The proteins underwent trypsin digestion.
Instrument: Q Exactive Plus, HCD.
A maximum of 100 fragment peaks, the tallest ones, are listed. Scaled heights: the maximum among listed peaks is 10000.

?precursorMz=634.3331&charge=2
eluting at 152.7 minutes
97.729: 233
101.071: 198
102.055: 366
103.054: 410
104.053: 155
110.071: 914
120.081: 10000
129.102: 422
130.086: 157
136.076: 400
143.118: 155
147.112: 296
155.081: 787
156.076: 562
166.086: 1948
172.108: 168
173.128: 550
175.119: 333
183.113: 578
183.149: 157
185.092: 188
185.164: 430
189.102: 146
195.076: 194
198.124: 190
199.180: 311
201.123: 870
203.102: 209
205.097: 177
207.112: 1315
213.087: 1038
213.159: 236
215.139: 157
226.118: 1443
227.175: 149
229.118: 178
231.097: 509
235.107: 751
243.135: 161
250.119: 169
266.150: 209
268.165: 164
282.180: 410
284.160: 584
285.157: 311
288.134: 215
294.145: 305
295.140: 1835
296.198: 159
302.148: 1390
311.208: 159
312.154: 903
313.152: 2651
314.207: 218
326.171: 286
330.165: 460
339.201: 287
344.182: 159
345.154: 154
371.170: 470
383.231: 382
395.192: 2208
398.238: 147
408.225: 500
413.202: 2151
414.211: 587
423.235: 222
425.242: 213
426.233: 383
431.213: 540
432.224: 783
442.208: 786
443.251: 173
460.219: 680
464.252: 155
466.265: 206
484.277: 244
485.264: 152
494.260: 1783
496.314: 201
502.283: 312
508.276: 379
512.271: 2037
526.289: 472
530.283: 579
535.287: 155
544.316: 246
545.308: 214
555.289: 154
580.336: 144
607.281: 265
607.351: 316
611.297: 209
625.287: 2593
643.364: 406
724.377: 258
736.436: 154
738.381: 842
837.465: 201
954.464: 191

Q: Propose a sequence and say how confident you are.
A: ETVTVLPGASFF
Est. probability: 0.99
Other possibilities: none found

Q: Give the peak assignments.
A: {"166.086": "y1", "313.152": "y2", "738.381": "y7", "231.097": "b2", "330.165": "b3", "431.213": "b4", "530.283": "b5", "643.364": "b6", "607.281": "y6-H2O", "213.087": "b2-H2O", "312.154": "b3-H2O", "413.202": "b4-H2O", "512.271": "b5-H2O", "102.055": "a1", "203.102": "a2", "502.283": "a5", "155.081": "int PG", "173.128": "int TV-CO", "183.113": "int TV-H2O", "185.164": "int VL-CO", "201.123": "int TV", "207.112": "int SF-CO", "213.159": "int VL", "226.118": "int PGA", "235.107": "int SF", "268.165": "int LPG", "296.198": "int TVL-H2O", "314.207": "int TVL", "339.201": "int LPGA", "460.219": "int PGASF", "120.081": "imm(F)"}

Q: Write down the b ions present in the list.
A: b2, b3, b4, b5 and b6.